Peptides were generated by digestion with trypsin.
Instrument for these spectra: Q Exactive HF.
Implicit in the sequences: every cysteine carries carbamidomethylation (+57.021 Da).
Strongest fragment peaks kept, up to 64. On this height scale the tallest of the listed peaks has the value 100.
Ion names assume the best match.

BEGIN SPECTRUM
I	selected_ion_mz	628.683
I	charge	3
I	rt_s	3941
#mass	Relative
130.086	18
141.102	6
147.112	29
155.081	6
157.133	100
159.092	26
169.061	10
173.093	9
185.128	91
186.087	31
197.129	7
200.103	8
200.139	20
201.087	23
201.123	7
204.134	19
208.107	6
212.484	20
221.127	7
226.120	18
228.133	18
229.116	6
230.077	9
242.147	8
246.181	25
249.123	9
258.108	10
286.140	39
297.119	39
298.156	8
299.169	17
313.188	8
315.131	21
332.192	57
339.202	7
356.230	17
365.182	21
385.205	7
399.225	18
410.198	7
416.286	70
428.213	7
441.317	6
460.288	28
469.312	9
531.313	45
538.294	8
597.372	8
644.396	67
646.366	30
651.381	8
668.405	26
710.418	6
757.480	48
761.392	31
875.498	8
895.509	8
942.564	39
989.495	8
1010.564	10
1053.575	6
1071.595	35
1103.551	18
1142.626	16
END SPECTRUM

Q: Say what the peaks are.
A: y1-17 130.086; y1 147.112; imm(W) 159.092; GAG internal 186.087; y2 204.134; b2-17 226.120; ALN internal 299.169; IQA internal 313.188; y4 332.192; b3-17 339.202; b3 356.230; a4 441.317; y5 460.288; b4 469.312; b5 597.372; y6 646.366; b6-17 651.381; b6 668.405; y7 761.392; y9 989.495; b9 1010.564; y10 1103.551

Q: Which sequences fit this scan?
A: {"KNIIQALNDLDWKGAGK": "99%"}
Apparently also in the isolation window: LAEGQIIDGLVK, charge 2, m/z 628.37; its peaks: b2 185.128; y2 246.181; y4 416.286; y5 531.313; y6 644.396; y7 757.480; y9 942.564; y10 1071.595